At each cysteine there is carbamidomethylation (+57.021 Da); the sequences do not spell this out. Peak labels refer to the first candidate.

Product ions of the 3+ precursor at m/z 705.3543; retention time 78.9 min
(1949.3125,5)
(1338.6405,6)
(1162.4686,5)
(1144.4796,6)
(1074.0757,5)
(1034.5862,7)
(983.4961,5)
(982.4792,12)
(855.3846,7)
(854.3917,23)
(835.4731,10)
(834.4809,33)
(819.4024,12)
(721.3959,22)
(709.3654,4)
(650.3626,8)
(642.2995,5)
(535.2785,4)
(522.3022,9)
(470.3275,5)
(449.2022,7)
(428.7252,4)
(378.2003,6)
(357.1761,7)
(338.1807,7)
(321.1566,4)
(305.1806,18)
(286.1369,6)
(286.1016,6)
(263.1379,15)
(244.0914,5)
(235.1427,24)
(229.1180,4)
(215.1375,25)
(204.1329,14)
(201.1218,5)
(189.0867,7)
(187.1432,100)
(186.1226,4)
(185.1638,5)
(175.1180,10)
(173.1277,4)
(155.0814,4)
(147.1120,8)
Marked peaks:
147.11,y_1
186.12,y_2-H2O
187.14,a_2
201.12,int DL-CO
204.13,y_2
215.14,b_2
229.12,int DL
235.14,int YV-CO
244.09,int DQ
263.14,int YV
286.14,int VAD
305.18,y_3
357.18,int LDQ
378.20,b_3
449.20,int YVAD
819.40,y_15^2
854.39,y_8
982.48,y_9
1338.64,y_12
Matches:
  TLYVADLDQLKGFDTETGK	secure, 99%
PTMs: none
Formula: C94H148N22O33
Matched intensity: 61%
Bonds covered: 9 of 18
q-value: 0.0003
Protein match: SMP-30/Gluconolactonase/LRE-like region domain-containing protein (NITMOv2_0667, A0A0K2G820)
Location: 119-137
Organism: Nitrospira moscoviensis
Order taken from the database: T1-L2, A5-L7, D8-L10, G12-E16
Probably co-isolated: TSDTAGDGTTTATVLAQAIYR, 3+, precursor 705.02. Ions: y_1 175.12, b_2 189.09, y_2 338.18, y_4 522.30, y_5 650.36, y_6 721.40, y_7 834.48

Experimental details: The specimen is from Nitrospira moscoviensis. Sample conditions: run type: fraction series; strain: M-1; genome: NZ_CP011801.1; material: cells; medium: NOB mineral salts medium with nitrite; setting: membrane bioreactor, steady state; extract: soluble protein fraction, high pH reversed-phase fractionated; fraction: high pH fraction 5. Enzyme: trypsin. MS/MS acquired on Q Exactive.